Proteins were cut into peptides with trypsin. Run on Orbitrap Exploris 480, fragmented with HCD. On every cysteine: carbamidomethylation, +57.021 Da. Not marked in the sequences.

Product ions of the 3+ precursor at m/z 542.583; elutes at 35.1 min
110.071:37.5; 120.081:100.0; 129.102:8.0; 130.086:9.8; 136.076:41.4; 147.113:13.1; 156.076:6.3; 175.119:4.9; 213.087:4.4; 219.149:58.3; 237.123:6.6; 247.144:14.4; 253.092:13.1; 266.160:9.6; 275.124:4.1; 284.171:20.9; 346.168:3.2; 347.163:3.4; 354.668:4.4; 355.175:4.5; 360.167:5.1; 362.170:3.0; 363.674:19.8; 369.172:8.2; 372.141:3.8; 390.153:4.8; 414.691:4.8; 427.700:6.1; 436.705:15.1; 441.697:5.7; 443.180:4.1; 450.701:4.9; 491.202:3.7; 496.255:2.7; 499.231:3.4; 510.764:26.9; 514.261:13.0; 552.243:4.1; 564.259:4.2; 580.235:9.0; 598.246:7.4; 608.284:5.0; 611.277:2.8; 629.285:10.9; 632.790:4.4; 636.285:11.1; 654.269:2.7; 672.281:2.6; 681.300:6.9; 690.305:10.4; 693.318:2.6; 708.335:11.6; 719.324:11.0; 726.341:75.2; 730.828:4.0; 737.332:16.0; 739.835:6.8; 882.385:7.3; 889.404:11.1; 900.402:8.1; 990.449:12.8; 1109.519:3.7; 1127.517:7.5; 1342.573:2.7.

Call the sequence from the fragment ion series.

Given a precursor m/z of 542.583 and a charge of 3+, the neutral mass equals 1624.727 Da.

The y ions, taken from the C-terminus, build up from water plus a proton (19.018):
y1 147.113: +128.095 = K
y2 284.171: +137.058 = H
y4 514.261: +230.090 = possibly E + T, or M + V (order not shown)
y5 629.285: +115.024 = D
y6 726.341: +97.056 = P
y7 889.404: +163.063 = Y
y8 990.449: +101.045 = T
y9 1127.517: +137.068 = H
Between the last y ion and the whole peptide (MH+): 498.22 = a stretch of undetermined residues

Take a proton (1.007) as the start and read the b series from the N-terminus:
b2 247.144: +246.137 = possibly F + V (order not shown)
b3 362.170: +115.026 = D
b4 499.231: +137.061 = H
b5 636.285: +137.054 = H
b6 737.332: +101.047 = T
b7 900.402: +163.070 = Y
b(n) 1342.573: +442.171 = a stretch of undetermined residues
Subtract the last b ion from the whole peptide (MH+, less water): 265.15 = possibly H + K (order not shown)

Result: [246.137 Da]DHHTYPD[230.090 Da]HK, incomplete where a mass is shown.

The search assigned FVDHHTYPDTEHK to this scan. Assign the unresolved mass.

- FV: calculated 246.137, observed 246.137
- TE: calculated 230.090, observed 230.090
Calculated mass 1624.727 Da; observed 1624.727 Da.

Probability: 99%
Peak labels:
m/z 147.113: y1 +K
m/z 284.171: y2 +H
m/z 514.261: y4 +TE
m/z 629.285: y5 +D
m/z 726.341: y6 +P
m/z 363.674: y6++
m/z 889.404: y7 +Y
m/z 990.449: y8 +T
m/z 1127.517: y9 +H
m/z 564.259: y9++
m/z 632.790: y10++ +H
m/z 690.305: y11++ +D
m/z 739.835: y12++ +V
m/z 247.144: b2 +FV
m/z 362.170: b3 +D
m/z 499.231: b4 +H
m/z 636.285: b5 +H
m/z 737.332: b6 +T
m/z 369.172: b6++
m/z 900.402: b7 +Y
m/z 450.701: b7++
m/z 1342.573: b11
m/z 129.102: y1-H2O
m/z 130.086: y1-NH3
m/z 266.160: y2-H2O
m/z 496.255: y4-H2O
m/z 611.277: y5-H2O
m/z 708.335: y6-H2O
m/z 354.668: y6-H2O++
m/z 1109.519: y9-H2O
m/z 681.300: y11-H2O++
m/z 730.828: y12-H2O++
m/z 719.324: b6-H2O
m/z 360.167: b6-H2O++
m/z 882.385: b7-H2O
m/z 441.697: b7-H2O++
m/z 219.149: a2
m/z 213.087: int(PD)
m/z 253.092: int(DH)
m/z 275.124: int(HH)
m/z 390.153: int(DHH)
m/z 443.180: int(PDTE)
m/z 491.202: int(DHHT)
m/z 580.235: int(PDTEH)
m/z 110.071: imm(H)
m/z 120.081: imm(F)
m/z 136.076: imm(Y)